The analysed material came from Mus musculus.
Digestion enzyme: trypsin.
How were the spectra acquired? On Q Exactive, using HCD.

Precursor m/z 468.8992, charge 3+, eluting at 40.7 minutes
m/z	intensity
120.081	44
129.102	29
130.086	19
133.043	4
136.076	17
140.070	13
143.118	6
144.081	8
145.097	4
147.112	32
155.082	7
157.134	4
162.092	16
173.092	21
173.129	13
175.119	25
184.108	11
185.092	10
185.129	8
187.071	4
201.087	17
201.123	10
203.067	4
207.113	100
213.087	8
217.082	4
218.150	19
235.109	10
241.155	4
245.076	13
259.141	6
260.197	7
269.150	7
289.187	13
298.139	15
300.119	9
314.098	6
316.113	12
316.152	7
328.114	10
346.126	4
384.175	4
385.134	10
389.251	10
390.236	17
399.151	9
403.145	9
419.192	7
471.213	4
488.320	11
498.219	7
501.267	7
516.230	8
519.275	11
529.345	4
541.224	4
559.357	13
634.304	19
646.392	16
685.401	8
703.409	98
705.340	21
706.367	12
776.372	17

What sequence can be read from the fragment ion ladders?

A neutral mass of 1403.676 Da follows from the precursor at m/z 468.8992 with charge 3+.

The y-ion series, read from the C-terminus, with a start of 19.018 (water plus a proton):
y1 147.112: +128.094 = K
y2 218.150: +71.038 = A
y3 289.187: +71.037 = A
y4 390.236: +101.049 = T
y5 519.275: +129.039 = E
y6 634.304: +115.029 = D
y7 705.340: +71.036 = A
y8 776.372: +71.032 = A
Last y ion to MH+: 628.31 = an unresolved gap

b series, N-terminal end first, starting from the mass of a proton (1.007):
b2 201.087: +200.080 = tentatively A + E, order unknown
b3 316.113: +115.026 = D
b4 403.145: +87.032 = S
b5 516.230: +113.085 = L/I

From b 516.230, y 776.372 and the neutral mass: 113.09 = L/I

From these steps alone: <200.080>DSLLAADETAAK. L = Leu or Ile.

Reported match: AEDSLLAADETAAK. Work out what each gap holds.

200.080 = AE (calculated 200.080)
The whole peptide comes to 1403.678 Da, against 1403.676 measured.

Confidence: firm, 99%
Ion assignments:
ion	m/z
y1-H2O	129.102
y1-NH3	130.086
y3 2+	145.097
y1	147.112
a2	173.092
b2	201.087
y2-NH3	201.123
y2	218.150
y3	289.187
int DSL-H2O	298.139
b3	316.113
int DSL	316.152
int DET-H2O	328.114
int DET	346.126
b4-H2O	385.134
y4	390.236
b4	403.145
b5-H2O	498.219
y5-H2O	501.267
b5	516.230
y5	519.275
y6	634.304
y7	705.340
y8	776.372
Probably mixed in: SFGSAVLTR (2+), giving y1 175.119, b2 235.109, y3 389.251, y4 488.320, y5 559.357, y6 646.392, y7 703.409